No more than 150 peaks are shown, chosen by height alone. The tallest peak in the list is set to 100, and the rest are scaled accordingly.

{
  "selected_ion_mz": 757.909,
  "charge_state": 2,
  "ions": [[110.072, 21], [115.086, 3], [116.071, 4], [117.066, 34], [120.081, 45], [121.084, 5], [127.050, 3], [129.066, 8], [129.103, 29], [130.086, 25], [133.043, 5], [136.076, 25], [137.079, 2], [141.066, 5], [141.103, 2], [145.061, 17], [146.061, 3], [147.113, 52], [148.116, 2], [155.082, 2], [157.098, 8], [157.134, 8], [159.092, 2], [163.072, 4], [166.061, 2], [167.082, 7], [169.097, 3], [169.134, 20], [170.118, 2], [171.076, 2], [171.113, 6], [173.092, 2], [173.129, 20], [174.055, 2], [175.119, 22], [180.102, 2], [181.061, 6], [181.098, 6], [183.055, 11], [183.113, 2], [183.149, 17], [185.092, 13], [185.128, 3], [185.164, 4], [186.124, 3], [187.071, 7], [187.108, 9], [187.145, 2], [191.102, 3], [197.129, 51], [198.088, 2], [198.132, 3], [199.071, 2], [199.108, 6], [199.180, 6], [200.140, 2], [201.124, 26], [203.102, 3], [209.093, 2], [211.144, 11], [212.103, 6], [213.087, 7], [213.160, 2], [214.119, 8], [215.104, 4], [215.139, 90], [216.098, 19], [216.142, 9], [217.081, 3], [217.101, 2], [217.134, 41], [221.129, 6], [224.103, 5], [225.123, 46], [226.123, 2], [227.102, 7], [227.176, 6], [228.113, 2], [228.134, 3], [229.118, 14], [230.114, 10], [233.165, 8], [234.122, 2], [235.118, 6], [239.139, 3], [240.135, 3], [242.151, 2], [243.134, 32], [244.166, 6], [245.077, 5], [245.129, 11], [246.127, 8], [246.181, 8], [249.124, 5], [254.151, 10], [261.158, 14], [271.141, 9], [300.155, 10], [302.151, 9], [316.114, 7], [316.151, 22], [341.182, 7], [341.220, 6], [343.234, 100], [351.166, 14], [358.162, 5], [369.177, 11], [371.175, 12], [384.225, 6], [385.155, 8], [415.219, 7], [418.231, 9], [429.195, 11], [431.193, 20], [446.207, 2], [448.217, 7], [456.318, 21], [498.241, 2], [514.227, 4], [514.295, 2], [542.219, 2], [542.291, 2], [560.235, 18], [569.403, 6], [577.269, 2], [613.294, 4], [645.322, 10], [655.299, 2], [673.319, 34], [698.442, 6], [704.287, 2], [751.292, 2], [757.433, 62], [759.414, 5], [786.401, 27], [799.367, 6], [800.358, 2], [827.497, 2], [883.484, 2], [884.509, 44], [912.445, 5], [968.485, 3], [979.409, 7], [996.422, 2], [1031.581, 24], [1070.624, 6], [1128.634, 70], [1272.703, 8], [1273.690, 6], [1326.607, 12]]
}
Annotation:
| m/z | ion |
|---|---|
| 147.11 | y1 |
| 246.18 | y2 |
| 343.23 | y3 |
| 456.32 | y4 |
| 569.40 | y5 |
| 698.44 | y6 |
| 884.51 | y8 |
| 1031.58 | y9 |
| 1128.63 | y10 |
| 243.13 | b2 |
| 300.16 | b3 |
| 129.10 | y1-H2O |
| 130.09 | y1-NH3 |
| 225.12 | b2-H2O |
| 369.18 | b4-H2O |
| 613.29 | b6-H2O |
| 799.37 | b8-H2O |
| 215.14 | a2 |
| 302.15 | int(PFG) |
| 316.11 | int(GEE) |
| 429.20 | int(GEEL) |
| 431.19 | int(PFGE) |
| 560.24 | int(PFGEE) |
| 673.32 | int(PFGEEL) |
| 120.08 | immonium F |
| 121.08 | immonium F+i |
| 148.12 | y1+i |
| 216.14 | a2+i |
Match: ELGSPFGEELLPVK
How sure: confident, 99%
Alternative assignments: -
Molecular formula: C70H111N15O22; Calculated mass: 1513.8028 Da; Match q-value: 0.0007; Precursor neutral mass: 1513.803 Da

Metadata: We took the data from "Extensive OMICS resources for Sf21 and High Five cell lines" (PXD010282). Species listed for the study: Spodoptera frugiperda and Trichoplusia ni. Recorded for this sample: strain: Sf21; material: cells; extract: tryptic peptides, high pH reversed-phase prefractionated; method: MaxQuant Andromeda peak list, HCD FTMS. The protease used was trypsin. Multiply charged fragments may be listed at their singly charged m/z, since the data were charge-deconvoluted.